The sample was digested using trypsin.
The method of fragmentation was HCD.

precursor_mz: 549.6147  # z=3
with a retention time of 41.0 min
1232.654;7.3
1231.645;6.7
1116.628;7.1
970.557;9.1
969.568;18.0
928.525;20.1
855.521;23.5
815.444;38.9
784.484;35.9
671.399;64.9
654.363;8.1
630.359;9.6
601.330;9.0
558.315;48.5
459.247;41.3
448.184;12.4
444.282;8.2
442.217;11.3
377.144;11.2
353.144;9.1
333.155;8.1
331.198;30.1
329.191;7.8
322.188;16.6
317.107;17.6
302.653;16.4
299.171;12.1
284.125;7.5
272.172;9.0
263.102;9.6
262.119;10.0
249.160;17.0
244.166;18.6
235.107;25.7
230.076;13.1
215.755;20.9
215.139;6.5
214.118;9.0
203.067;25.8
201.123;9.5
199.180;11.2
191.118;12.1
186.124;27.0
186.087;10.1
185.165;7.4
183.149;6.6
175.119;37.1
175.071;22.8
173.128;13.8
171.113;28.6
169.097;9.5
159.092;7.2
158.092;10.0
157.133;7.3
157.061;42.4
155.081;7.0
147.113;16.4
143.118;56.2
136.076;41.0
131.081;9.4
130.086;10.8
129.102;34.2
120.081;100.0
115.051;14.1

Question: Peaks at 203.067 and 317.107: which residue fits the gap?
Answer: Difference 114.040, in line with asparagine (N) (residue mass 114.043).

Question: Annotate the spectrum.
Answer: 120.081 [Imm-F]; 158.092 [y1-NH3]; 175.071 [a2]; 175.119 [y1]; 186.087 [internal-NA]; 186.124 [internal-NV-CO]; 203.067 [b2]; 214.118 [internal-NV]; 230.076 [internal-DN]; 235.107 [internal-DF-CO]; 262.119 [internal-FN]; 263.102 [internal-DF]; 299.171 [internal-NAL]; 317.107 [b3]; 322.188 [y2]; 333.155 [internal-FNA]; 377.144 [internal-DFN]; 442.217 [y3-NH3]; 448.184 [internal-DFNA]; 459.247 [y3]; 558.315 [y4]; 671.399 [y5]; 784.484 [y6]; 855.521 [y7]; 969.568 [y8]; 1116.628 [y9]

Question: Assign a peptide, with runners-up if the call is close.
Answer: SDNVDFNALLVHFR, probability 99%

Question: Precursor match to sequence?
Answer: Calc. m/z 549.6144, error +0.6 ppm.

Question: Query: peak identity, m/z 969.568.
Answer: The m/z 969.568 peak is y8, meaning the last 8 residues (NALLVHFR), charge 1+.